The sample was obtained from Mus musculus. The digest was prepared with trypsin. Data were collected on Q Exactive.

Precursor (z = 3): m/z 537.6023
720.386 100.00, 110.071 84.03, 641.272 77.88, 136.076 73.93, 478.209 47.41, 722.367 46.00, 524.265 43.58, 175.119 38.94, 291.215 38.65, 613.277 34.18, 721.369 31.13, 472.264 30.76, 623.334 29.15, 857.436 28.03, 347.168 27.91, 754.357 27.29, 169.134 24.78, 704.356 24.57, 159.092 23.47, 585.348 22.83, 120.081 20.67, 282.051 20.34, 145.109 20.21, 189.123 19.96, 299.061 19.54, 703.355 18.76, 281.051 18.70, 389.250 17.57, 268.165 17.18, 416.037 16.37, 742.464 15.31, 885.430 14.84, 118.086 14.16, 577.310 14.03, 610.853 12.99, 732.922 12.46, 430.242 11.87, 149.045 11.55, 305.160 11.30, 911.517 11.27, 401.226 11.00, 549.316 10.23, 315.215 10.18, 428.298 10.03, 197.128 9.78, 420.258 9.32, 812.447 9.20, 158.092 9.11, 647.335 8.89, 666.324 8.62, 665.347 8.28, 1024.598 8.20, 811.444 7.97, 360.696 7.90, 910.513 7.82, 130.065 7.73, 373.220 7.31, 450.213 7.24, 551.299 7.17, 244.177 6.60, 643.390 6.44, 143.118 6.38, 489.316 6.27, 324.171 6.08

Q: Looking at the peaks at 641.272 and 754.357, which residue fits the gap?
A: The spacing of 113.085 matches leucine or isoleucine (L/I), whose residue mass is 113.084.

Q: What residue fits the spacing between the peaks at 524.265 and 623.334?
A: The residue matching the gap of 99.069 is valine (V), residue mass 99.068.

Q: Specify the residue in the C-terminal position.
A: Arginine (R)

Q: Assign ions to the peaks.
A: y1 (175.12), y4 (524.27), y5 (623.33), y6 (720.39), y6(2+) (360.70), b2 (347.17), b3 (478.21), b4 (641.27), b5 (754.36), y1-NH3 (158.09), y2-NH3 (305.16), y6-NH3 (703.36), a3 (450.21), a4 (613.28), int. PV-CO (169.13), int. PV (197.13), int. PVA (268.17), H immonium (110.07), F immonium (120.08), Y immonium (136.08), whole tag (145.11)

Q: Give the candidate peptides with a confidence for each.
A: [iTRAQ4plex]-SDMYLHPVAMFR (secure)

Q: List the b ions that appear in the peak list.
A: b2, b3, b4 and b5.

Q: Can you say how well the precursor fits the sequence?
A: By calculation the m/z is 537.6028, which means an error of -1.0 ppm.